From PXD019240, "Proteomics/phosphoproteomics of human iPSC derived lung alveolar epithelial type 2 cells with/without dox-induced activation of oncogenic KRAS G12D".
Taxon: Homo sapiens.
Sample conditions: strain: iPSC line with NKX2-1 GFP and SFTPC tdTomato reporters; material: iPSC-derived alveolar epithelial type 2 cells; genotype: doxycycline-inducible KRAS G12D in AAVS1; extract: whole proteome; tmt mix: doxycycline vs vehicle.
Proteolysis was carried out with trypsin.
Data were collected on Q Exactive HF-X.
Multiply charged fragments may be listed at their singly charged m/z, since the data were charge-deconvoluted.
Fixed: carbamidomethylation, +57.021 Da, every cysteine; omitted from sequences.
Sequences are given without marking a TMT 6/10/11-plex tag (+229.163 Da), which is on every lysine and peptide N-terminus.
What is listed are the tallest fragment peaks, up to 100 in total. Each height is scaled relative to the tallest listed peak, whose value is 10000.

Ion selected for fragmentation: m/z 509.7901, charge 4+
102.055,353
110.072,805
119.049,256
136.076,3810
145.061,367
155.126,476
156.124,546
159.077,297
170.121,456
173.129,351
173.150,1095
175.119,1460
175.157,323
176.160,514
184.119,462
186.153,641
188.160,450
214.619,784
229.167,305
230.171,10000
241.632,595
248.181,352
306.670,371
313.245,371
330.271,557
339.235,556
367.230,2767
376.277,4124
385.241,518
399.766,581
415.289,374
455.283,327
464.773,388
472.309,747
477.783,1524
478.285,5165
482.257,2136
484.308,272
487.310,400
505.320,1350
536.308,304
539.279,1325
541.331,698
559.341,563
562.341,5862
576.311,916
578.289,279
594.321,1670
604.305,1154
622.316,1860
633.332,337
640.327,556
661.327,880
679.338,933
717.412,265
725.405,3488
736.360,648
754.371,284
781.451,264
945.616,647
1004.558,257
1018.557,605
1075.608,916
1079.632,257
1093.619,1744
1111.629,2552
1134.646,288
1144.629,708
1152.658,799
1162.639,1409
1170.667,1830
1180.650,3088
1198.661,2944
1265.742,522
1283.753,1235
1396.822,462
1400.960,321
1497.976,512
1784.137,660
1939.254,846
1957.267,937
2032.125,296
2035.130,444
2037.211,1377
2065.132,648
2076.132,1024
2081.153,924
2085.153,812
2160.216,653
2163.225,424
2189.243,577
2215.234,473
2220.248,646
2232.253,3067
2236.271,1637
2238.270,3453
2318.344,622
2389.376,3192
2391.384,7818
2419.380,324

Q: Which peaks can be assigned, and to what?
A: 376.277: y1 +K | 505.320: y2 +E | 562.341: y3 +G | 725.405: y4 +Y | 1396.822: y9 | 367.230: b1 +H | 184.119: b1 2+ | 482.257: b2 +N[+0.9840] | 241.632: b2 2+ | 539.279: b3 +G | 640.327: b4 +T | 754.371: b6 +GG | 1111.629: b7 +K | 1198.661: b8 +S | 487.310: y2-H2O | 622.316: b4-H2O | 679.338: b5-H2O | 736.360: b6-H2O | 1093.619: b7-H2O | 1180.650: b8-H2O | 339.235: a1 | 1170.667: a8 | 472.309: internal GGK | 559.341: internal GGKS | 102.055: immonium E | 110.072: immonium H | 136.076: immonium Y | 230.171: cleaved tag

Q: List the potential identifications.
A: HN[+0.9840]GTGGKSIYGEK (secure, 99%)

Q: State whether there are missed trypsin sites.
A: The chain stayed uncut after K7, which makes 1.

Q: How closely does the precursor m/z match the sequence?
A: The calculated m/z is 509.7899, so the error is +0.3 ppm.

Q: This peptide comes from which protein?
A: Peptidyl-prolyl cis-trans isomerase A (PPIA, P62937), residues 70 to 82.

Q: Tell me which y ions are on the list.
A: y1, y2, y3, y4 and y9.